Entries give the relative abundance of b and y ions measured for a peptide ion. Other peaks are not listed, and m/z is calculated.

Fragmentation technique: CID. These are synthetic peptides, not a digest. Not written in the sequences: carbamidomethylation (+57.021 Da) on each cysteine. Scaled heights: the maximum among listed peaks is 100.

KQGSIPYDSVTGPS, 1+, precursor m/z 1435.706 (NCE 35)
MZ = 514.298; height = 9; ann = b5 / MZ = 547.272; height = 1; ann = y6 / MZ = 611.351; height = 2; ann = b6 / MZ = 662.299; height = 2; ann = y7 / MZ = 774.414; height = 8; ann = b7 / MZ = 889.441; height = 79; ann = b8 / MZ = 922.415; height = 100; ann = y9 / MZ = 976.473; height = 9; ann = b9
MZ = 1035.499; height = 7; ann = y10 / MZ = 1075.542; height = 42; ann = b10 / MZ = 1122.531; height = 3; ann = y11 / MZ = 1176.589; height = 39; ann = b11 / MZ = 1179.553; height = 13; ann = y12 / MZ = 1233.611; height = 40; ann = b12 / MZ = 1307.611; height = 10; ann = y13 / MZ = 1330.664; height = 9; ann = b13

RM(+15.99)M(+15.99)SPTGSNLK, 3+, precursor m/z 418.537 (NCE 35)
MZ = 226.093; height = 25; ann = b3^2 / MZ = 260.197; height = 25; ann = y2 / MZ = 269.609; height = 100; ann = b4^2 / MZ = 358.701; height = 50; ann = y7^2 / MZ = 368.659; height = 25; ann = b6^2 / MZ = 397.170; height = 50; ann = b7^2 / MZ = 518.293; height = 75; ann = y5 / MZ = 538.211; height = 100; ann = b4
MZ = 716.394; height = 25; ann = y7

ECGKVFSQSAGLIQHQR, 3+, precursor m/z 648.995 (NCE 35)
MZ = 220.622; height = 3; ann = y3^2 / MZ = 284.651; height = 7; ann = y4^2 / MZ = 290.081; height = 3; ann = b2 / MZ = 303.178; height = 30; ann = y2 / MZ = 341.193; height = 13; ann = y5^2 / MZ = 397.735; height = 10; ann = y6^2 / MZ = 426.246; height = 23; ann = y7^2 / MZ = 440.236; height = 50; ann = y3
MZ = 461.764; height = 17; ann = y8^2 / MZ = 475.197; height = 7; ann = b4 / MZ = 505.281; height = 17; ann = y9^2 / MZ = 512.232; height = 3; ann = b9^2 / MZ = 547.750; height = 3; ann = b10^2 / MZ = 568.295; height = 100; ann = y4 / MZ = 569.310; height = 40; ann = y10^2 / MZ = 574.265; height = 17; ann = b5
MZ = 576.261; height = 10; ann = b11^2 / MZ = 612.826; height = 53; ann = y11^2 / MZ = 632.803; height = 10; ann = b12^2 / MZ = 681.379; height = 73; ann = y5 / MZ = 686.360; height = 80; ann = y12^2 / MZ = 689.345; height = 3; ann = b13^2 / MZ = 721.334; height = 10; ann = b6 / MZ = 735.894; height = 93; ann = y13^2
MZ = 753.375; height = 7; ann = b14^2 / MZ = 794.463; height = 13; ann = y6 / MZ = 799.942; height = 10; ann = y14^2 / MZ = 808.366; height = 13; ann = b7 / MZ = 821.904; height = 20; ann = b15^2 / MZ = 828.452; height = 67; ann = y15^2 / MZ = 851.485; height = 67; ann = y7 / MZ = 885.933; height = 10; ann = b16^2
MZ = 908.468; height = 7; ann = y16^2 / MZ = 922.522; height = 13; ann = y8 / MZ = 1009.554; height = 13; ann = y9 / MZ = 1023.456; height = 3; ann = b9 / MZ = 1151.515; height = 7; ann = b11

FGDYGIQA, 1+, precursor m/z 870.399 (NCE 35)
MZ = 320.124; height = 2; ann = b3 / MZ = 331.198; height = 2; ann = y3 / MZ = 388.219; height = 3; ann = y4 / MZ = 483.187; height = 4; ann = b4 / MZ = 540.209; height = 8; ann = b5 / MZ = 551.282; height = 7; ann = y5 / MZ = 653.293; height = 100; ann = b6 / MZ = 666.309; height = 2; ann = y6
MZ = 781.352; height = 78; ann = b7

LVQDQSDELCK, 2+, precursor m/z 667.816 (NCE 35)
MZ = 213.160; height = 6; ann = b2 / MZ = 307.143; height = 14; ann = y2 / MZ = 341.218; height = 10; ann = b3 / MZ = 420.228; height = 14; ann = y3 / MZ = 456.245; height = 8; ann = b4 / MZ = 549.270; height = 15; ann = y4 / MZ = 561.740; height = 100; ann = y9^2 / MZ = 584.304; height = 10; ann = b5
MZ = 611.274; height = 11; ann = y10^2 / MZ = 751.329; height = 35; ann = y6 / MZ = 786.363; height = 6; ann = b7 / MZ = 879.388; height = 17; ann = y7 / MZ = 915.405; height = 6; ann = b8 / MZ = 994.415; height = 50; ann = y8 / MZ = 1028.490; height = 9; ann = b9 / MZ = 1122.473; height = 38; ann = y9
MZ = 1188.520; height = 13; ann = b10

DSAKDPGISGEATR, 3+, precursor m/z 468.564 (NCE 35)
MZ = 175.119; height = 13; ann = y1 / MZ = 201.603; height = 7; ann = b4^2 / MZ = 203.066; height = 6; ann = b2 / MZ = 238.627; height = 1; ann = y4^2 / MZ = 267.138; height = 6; ann = y5^2 / MZ = 274.103; height = 6; ann = b3 / MZ = 276.167; height = 15; ann = y2 / MZ = 307.643; height = 3; ann = b6^2
MZ = 310.654; height = 100; ann = y6^2 / MZ = 336.153; height = 7; ann = b7^2 / MZ = 347.204; height = 31; ann = y3 / MZ = 367.196; height = 13; ann = y7^2 / MZ = 392.695; height = 42; ann = b8^2 / MZ = 395.706; height = 4; ann = y8^2 / MZ = 402.198; height = 9; ann = b4 / MZ = 436.211; height = 76; ann = b9^2
MZ = 444.233; height = 12; ann = y9^2 / MZ = 476.246; height = 19; ann = y4 / MZ = 501.746; height = 4; ann = y10^2 / MZ = 517.225; height = 12; ann = b5 / MZ = 529.243; height = 22; ann = b11^2 / MZ = 533.268; height = 55; ann = y5 / MZ = 564.762; height = 13; ann = b12^2 / MZ = 565.794; height = 16; ann = y11^2
MZ = 601.312; height = 31; ann = y12^2 / MZ = 614.278; height = 4; ann = b6 / MZ = 615.286; height = 9; ann = b13^2 / MZ = 620.300; height = 63; ann = y6 / MZ = 644.828; height = 3; ann = y13^2 / MZ = 671.299; height = 36; ann = b7 / MZ = 733.384; height = 6; ann = y7 / MZ = 784.384; height = 52; ann = b8
MZ = 790.405; height = 3; ann = y8